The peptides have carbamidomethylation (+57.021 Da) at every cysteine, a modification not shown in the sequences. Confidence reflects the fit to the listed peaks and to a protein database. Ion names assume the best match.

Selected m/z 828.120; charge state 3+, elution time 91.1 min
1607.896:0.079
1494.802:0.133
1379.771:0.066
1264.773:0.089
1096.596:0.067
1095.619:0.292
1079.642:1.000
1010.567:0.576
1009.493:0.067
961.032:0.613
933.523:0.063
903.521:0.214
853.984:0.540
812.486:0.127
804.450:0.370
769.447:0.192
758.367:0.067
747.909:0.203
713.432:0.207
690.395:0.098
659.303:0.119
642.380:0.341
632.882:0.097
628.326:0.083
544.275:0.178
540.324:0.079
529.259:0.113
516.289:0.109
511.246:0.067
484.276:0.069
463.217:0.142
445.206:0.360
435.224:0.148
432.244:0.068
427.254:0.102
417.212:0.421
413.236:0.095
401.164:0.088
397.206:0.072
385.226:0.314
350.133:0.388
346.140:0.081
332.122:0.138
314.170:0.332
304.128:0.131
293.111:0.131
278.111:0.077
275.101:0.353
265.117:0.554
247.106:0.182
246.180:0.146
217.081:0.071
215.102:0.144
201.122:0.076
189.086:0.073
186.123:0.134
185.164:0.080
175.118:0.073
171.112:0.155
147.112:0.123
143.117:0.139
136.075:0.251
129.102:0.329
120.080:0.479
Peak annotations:
- y1 +K, 147.112
- y2 +V, 246.180
- y4 +GE, 432.244
- y6 +PL, 642.380
- y8 +VA, 812.486
- y11 +PGL, 1079.642
- y11(2+), 540.324
- y13(2+) +GK, 632.882
- y14(2+) +D, 690.395
- y15 +D, 1494.802
- y15(2+), 747.909
- y16 +I, 1607.896
- y16(2+), 804.450
- y17(2+) +V, 853.984
- y18(2+) +V, 903.521
- y19(2+) +D, 961.032
- y20(2+) +V, 1010.567
- y22(2+) +GL, 1095.619
- b2 +EY, 293.111
- b3 +G, 350.133
- b4 +L, 463.217
- y1-H2O, 129.102
- b2-H2O, 275.101
- b3-H2O, 332.122
- b4-H2O, 445.206
- b5-H2O, 544.275
- b6-H2O, 659.303
- b7-H2O, 758.367
- a2, 265.117
- a4, 435.224
- internal GL-CO, 143.117
- internal GL, 171.112
- internal GK, 186.123
- internal VD, 215.102
- internal VDV, 314.170
- internal PLGE, 397.206
- internal IDDG, 401.164
- internal VDVV, 413.236
- internal LVDV, 427.254
- imm. Y, 136.075
Plausible peptides:
#1 EYGLVDVVIDDGKPGLVAPLGEVK (very high)
Calculated mass: 2481.3367 Da
Intensity explained: 75%
Measured neutral mass: 2481.338 Da
Order taken from the database: E1-Y2, G12-K13, P14-L16, V17-A18, P19-L20, G21-E22

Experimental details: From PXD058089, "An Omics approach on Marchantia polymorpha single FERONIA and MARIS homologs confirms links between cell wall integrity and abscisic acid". The sample under study is from Marchantia polymorpha. The sample: run type: fraction series; material: thallus with rhizoids; pooled conditions: Tak-1, Tak-2, Mpfer-1, Mpmri-1; extract: strong cation exchange fractionation; fraction: SCX fraction 8. Proteolytic enzyme: trypsin. Precursors were fragmented using HCD; instrument: Q Exactive Plus.